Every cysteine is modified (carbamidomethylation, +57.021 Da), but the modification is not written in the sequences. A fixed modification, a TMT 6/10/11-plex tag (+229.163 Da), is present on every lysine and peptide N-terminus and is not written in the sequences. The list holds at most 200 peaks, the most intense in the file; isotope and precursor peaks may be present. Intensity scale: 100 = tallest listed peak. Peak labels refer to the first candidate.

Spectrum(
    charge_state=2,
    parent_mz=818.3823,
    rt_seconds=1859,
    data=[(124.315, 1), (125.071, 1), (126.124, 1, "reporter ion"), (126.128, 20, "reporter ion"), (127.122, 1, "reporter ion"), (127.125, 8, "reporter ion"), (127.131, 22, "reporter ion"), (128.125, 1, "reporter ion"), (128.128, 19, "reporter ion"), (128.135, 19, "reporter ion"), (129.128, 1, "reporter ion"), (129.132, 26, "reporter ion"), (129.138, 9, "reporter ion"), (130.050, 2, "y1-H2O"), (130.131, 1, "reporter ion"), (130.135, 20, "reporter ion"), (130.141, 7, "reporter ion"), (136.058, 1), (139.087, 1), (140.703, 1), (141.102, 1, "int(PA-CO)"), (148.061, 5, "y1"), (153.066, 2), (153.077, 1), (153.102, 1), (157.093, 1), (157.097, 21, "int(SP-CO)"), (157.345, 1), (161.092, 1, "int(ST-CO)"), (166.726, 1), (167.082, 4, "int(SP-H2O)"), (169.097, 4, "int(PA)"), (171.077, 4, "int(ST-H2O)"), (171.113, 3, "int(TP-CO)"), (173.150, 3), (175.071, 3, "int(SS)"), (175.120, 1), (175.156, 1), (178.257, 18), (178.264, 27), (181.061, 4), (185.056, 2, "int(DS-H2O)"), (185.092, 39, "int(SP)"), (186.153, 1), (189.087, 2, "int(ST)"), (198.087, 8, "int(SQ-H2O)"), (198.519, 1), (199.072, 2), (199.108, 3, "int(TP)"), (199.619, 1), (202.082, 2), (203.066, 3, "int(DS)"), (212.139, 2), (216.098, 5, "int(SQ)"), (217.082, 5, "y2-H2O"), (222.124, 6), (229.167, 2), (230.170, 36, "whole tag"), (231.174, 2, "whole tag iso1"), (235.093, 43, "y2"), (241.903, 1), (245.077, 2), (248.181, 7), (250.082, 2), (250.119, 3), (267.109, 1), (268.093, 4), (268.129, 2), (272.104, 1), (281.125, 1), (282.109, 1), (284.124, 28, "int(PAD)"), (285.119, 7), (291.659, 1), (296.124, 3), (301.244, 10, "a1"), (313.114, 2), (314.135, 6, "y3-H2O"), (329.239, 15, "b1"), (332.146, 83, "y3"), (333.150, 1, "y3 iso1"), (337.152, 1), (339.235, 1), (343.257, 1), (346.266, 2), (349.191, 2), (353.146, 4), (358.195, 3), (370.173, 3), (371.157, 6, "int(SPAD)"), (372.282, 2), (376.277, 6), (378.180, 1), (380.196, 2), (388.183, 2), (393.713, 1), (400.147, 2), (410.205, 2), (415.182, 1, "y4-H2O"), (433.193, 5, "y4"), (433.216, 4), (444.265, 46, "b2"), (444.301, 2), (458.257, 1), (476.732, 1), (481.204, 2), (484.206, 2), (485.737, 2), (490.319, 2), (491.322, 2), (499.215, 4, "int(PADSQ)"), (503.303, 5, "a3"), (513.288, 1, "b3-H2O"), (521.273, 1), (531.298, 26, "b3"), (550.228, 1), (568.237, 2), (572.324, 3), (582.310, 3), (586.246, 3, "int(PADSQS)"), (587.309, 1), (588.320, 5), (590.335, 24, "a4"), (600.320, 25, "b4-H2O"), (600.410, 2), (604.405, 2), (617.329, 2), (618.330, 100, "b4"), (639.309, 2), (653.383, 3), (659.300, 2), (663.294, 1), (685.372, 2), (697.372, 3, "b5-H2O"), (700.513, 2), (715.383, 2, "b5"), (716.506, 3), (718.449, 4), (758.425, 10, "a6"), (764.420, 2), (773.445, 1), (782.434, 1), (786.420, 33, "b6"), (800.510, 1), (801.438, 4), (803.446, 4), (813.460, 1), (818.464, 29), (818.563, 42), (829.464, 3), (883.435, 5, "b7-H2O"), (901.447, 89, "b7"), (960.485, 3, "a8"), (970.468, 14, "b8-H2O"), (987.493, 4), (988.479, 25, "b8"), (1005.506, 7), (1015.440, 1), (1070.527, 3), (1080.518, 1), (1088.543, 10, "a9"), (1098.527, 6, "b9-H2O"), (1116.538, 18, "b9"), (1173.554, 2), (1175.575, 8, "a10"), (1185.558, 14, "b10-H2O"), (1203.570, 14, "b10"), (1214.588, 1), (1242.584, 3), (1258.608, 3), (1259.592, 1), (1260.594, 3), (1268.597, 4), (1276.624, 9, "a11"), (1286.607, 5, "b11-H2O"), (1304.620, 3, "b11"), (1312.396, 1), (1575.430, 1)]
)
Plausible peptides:
  VDSSPADSQSTPSE (prob. 0.99)
Modified residues: only the fixed ones; Chemical formula: C63[13C]4H107N16[15N]O30; Calculated mass: 1634.7474 Da; Precursor error: +1.6 ppm; Matched intensity: 75%; Backbone bonds with an ion: 13 of 13; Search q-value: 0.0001; Protein: TIP41-like protein (Tiprl, A0A3L7HK70); Taxon: Cricetulus griseus; Measured neutral mass: 1634.750 Da

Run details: This one is from Cricetulus griseus. Sample conditions: tmt channels: CHO-K1-IgG cells, CHL-YN-IgG cells, lung tissue (triplicates); fraction: 24. The peptides result from digestion with trypsin. Instrument and fragmentation method: Orbitrap Fusion Lumos, HCD.